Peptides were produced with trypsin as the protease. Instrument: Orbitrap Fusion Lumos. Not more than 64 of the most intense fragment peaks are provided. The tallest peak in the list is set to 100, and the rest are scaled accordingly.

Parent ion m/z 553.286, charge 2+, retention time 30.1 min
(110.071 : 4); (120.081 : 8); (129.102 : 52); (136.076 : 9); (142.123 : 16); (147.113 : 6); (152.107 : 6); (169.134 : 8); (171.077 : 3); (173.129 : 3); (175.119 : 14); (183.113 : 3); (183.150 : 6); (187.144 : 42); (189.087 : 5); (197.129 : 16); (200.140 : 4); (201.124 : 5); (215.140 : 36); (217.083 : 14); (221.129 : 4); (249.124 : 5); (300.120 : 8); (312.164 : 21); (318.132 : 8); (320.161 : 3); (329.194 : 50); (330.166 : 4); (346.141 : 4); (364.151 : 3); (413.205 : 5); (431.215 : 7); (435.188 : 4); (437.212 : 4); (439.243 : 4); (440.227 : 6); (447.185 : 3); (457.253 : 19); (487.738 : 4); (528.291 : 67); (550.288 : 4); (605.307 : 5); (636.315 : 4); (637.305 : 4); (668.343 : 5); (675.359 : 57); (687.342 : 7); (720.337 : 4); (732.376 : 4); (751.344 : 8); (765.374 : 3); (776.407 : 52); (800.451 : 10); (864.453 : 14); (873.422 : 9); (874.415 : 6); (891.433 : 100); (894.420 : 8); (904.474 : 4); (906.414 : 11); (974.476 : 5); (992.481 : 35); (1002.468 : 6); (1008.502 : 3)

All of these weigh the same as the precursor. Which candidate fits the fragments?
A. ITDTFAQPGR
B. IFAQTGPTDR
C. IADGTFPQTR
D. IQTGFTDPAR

Which one? A, ITDTFAQPGR. Matching the b and y ions to the spectrum gives 11 for A, 2 for B, 2 for C and 2 for D.

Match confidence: secure, 99%
Explained peaks:
175.119  y1+
329.194  y3+
457.253  y4+
528.291  y5+
675.359  y6+
776.407  y7+
891.433  y8+
992.481  y9+
215.140  b2+
330.166  b3+
431.215  b4+
312.164  y3-NH3+
439.243  y4-H2O+
440.227  y4-NH3+
873.422  y8-H2O+
437.212  y8-H2O++
974.476  y9-H2O+
487.738  y9-H2O++
197.129  b2-H2O+
413.205  b4-H2O+
187.144  a2+
189.087  int(TD-CO)
217.083  int(TD)
221.129  int(TF-CO)
249.124  int(TF)
300.120  int(TDT-H2O)
318.132  int(TDT)
320.161  int(TFA)
346.141  int(DTF-H2O)
364.151  int(DTF)
435.188  int(DTFA)
120.081  imm F